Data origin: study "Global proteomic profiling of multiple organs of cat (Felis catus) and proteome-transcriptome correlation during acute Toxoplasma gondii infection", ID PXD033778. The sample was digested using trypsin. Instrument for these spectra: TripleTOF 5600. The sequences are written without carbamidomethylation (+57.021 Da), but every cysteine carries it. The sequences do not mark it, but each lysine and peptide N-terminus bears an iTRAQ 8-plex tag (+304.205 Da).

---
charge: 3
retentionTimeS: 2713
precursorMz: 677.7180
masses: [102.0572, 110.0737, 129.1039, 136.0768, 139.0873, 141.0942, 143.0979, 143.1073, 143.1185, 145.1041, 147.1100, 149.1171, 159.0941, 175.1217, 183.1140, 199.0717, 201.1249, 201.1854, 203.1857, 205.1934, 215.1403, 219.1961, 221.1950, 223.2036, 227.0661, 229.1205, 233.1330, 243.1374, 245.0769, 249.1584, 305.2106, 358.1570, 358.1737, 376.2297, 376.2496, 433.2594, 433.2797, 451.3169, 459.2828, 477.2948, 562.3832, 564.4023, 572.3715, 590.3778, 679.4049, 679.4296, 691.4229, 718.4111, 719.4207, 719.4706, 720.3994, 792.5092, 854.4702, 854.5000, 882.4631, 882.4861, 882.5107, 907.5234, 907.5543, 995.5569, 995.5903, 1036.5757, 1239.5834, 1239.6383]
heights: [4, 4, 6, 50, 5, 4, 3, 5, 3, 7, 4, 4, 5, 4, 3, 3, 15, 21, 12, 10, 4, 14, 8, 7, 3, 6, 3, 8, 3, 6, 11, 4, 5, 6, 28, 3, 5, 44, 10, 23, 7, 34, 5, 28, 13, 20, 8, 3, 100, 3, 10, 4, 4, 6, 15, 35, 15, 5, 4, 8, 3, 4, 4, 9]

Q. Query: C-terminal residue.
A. Lysine [K].

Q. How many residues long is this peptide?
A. It has 12 residues.

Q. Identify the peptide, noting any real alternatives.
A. ATLEYLEDIDLK
Confidence: 0.99

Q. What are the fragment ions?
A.
ion	m/z
Y immonium	136.08
internal-TL	215.14
internal-ED-H2O	227.07
internal-ED	245.08
intact tag	305.21
internal-LED	358.16
b1	376.25
y1	451.32
b2-H2O	459.28
b2	477.29
a3	562.38
y2	564.40
b3-H2O	572.37
b3	590.38
y3	679.43
a4	691.42
b4	719.42
y4	792.51
b5	882.49
b6	995.56
y6	1036.58
b8	1239.64

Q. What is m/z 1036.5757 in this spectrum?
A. The m/z 1036.5757 peak is y6, meaning the last 6 residues (EDIDLK), charge 1+.

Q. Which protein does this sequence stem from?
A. Peroxiredoxin-like 2A (PRXL2A, A0ABI7Z931), residues 98 to 109.

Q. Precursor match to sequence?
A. The deviation from the calculated m/z of 677.7205 is -3.7 ppm.